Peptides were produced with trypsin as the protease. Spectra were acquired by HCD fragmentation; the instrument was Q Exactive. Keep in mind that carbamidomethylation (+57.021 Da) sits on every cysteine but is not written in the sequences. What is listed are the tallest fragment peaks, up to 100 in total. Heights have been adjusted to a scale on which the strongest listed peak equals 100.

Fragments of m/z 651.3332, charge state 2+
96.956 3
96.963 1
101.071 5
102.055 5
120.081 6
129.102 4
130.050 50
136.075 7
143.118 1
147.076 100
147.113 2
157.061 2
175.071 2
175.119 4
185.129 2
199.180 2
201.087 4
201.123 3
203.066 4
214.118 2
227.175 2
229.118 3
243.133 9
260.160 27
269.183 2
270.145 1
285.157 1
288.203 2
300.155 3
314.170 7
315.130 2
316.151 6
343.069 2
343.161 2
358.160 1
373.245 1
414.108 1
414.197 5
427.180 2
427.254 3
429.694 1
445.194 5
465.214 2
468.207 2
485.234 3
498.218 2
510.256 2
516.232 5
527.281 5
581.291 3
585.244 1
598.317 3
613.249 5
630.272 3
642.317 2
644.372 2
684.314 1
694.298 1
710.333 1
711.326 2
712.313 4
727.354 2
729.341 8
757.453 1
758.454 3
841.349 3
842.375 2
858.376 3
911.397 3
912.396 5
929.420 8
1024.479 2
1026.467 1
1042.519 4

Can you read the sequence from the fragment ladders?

Precursor m/z 651.3332 at 2+ works out to 1300.652 Da neutral mass.

y series (read from the C-terminus; start 19.018, water plus a proton):
y1 147.076: +128.058 = Q
y2 260.160: +113.084 = L/I
y3 373.245: +113.085 = L/I
From the end of the y ladder to the whole peptide (MH+): 928.41 = residues left unassigned

Series: b; read from: N-terminus; start: a proton (1.007):
b2 203.066: +202.059 = maybe A + M, or D + S; order not shown
b3 316.151: +113.085 = L/I
b4 445.194: +129.043 = E
b5 516.232: +71.038 = A
b6 630.272: +114.040 = N
b7 729.341: +99.069 = V
b8 858.376: +129.035 = E
b9 929.420: +71.044 = A
The whole peptide (MH+ - H2O) lies 354.23 above the last b ion, matching residues left unassigned

Combined: <gap 202.059>LEANVEALLQ. These steps give only the mass of each gap. L is written for L/I.

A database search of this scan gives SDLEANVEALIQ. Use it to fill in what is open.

202.059: SD, 202.059 by calculation
Total: 1300.651 Da calculated, 1300.652 Da from the precursor.

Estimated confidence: very high
Ions assigned: 147.076 y1, 130.050 y1-NH3, 260.160 y2, 243.133 y2-NH3, 729.341 b7, 929.420 b9, 314.170 LEA internal, 316.151 b3, 414.197 EANV internal, 101.071 Q immonium, 102.055 E immonium, 445.194 b4, 912.396 b9-NH3, 516.232 b5, 613.249 b6-NH3, 712.313 b7-NH3, 203.066 b2, 201.087 EA internal, 427.254 y4-NH3, 630.272 b6, 229.118 DL internal, 858.376 b8, 201.123 DL-CO internal, 300.155 VEA internal, 841.349 b8-NH3, 199.180 LI-CO internal, 175.071 a2, 427.180 b4-H2O, 498.218 b5-H2O, 711.326 b7-H2O, 343.161 NVE internal, 227.175 LI internal, 214.118 NV internal, 315.130 EAN internal, 185.129 AL internal, 285.157 ANV internal, 358.160 DLE internal, 373.245 y3